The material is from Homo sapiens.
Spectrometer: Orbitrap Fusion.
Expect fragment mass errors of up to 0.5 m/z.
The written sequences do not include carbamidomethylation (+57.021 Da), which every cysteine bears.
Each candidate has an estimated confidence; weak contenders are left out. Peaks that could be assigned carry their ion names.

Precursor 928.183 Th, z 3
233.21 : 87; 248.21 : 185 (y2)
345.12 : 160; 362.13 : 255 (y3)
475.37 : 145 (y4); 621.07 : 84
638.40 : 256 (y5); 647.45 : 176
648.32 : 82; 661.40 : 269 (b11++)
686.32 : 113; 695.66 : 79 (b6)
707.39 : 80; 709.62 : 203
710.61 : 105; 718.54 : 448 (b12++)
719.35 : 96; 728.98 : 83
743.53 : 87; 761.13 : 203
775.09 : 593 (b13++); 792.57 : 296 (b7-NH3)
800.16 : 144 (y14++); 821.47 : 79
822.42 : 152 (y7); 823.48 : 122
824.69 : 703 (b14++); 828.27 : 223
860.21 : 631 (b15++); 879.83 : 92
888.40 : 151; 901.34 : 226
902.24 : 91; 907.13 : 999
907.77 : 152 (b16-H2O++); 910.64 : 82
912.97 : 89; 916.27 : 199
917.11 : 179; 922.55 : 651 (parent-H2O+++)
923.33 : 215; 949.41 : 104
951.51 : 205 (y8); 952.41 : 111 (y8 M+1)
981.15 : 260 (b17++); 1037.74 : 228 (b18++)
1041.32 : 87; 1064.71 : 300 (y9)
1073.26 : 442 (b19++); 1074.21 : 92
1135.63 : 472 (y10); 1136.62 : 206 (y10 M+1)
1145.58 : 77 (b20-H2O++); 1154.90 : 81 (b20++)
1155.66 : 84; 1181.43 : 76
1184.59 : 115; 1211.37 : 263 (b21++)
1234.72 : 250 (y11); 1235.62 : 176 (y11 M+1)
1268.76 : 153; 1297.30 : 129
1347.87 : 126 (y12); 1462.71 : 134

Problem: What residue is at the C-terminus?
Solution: Residue: lysine (K).

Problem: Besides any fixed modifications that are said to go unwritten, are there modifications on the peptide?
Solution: Yes, record oxidation on M9.

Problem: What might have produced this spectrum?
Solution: KRLPVTNEM[Oxidation]VHNLVAIELAYINTK [almost certain]

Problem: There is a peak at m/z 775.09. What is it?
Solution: What appears at m/z 775.09 is b13++, namely the first 13 residues (KRLPVTNEMVHNL), charge 2+.

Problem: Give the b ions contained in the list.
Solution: b6, b11, b12, b13, b14, b15, b17, b18, b19, b20 and b21.